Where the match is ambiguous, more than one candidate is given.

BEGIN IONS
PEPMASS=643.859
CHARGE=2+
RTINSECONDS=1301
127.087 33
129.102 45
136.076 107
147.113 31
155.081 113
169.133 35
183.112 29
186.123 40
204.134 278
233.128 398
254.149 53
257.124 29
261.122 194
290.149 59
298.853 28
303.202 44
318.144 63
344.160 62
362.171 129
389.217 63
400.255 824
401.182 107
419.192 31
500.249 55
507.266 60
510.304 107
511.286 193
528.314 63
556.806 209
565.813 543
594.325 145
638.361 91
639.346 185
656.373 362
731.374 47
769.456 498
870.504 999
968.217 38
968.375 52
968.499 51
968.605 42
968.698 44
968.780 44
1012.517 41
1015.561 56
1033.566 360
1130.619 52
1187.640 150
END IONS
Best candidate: VGPYTIQQPVGK
Estimated probability: 0.99
Formula: C59H95N15O17; Calculated monoisotopic mass: 1285.7030 Da; Share of listed intensity explained: 88%; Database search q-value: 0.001; Protein's organism: Spironucleus salmonicida; Observed mass: 1285.703 Da
Explained peaks: [(127.087, "int(GP-CO)"), (129.102, "a2"), (136.076, "immonium Y"), (147.113, "y1"), (155.081, "int(GP)"), (186.123, "y2-H2O"), (204.134, "y2"), (233.128, "int(PY-CO)"), (254.149, "b3"), (257.124, "int(QQ)"), (261.122, "int(PY)"), (303.202, "y3"), (318.144, "int(GPY)"), (344.160, "int(PYT-H2O)"), (362.171, "int(PYT)"), (400.255, "y4"), (419.192, "int(GPYT)"), (500.249, "b5-H2O"), (511.286, "y5-NH3"), (528.314, "y5"), (556.806, "y10-H2O(2+)"), (565.813, "y10(2+)"), (594.325, "y11(2+)"), (639.346, "y6-NH3"), (656.373, "y6"), (731.374, "int(PYTIQQ)"), (769.456, "y7"), (870.504, "y8"), (1015.561, "y9-H2O"), (1033.566, "y9"), (1130.619, "y10"), (1187.640, "y11")]

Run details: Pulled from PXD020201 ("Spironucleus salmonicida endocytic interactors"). The sample derives from Spironucleus salmonicida. Sample conditions: extract: native anti-HA co-immunoprecipitation eluate. Protein cleavage by trypsin. MS used: Orbitrap Fusion Lumos.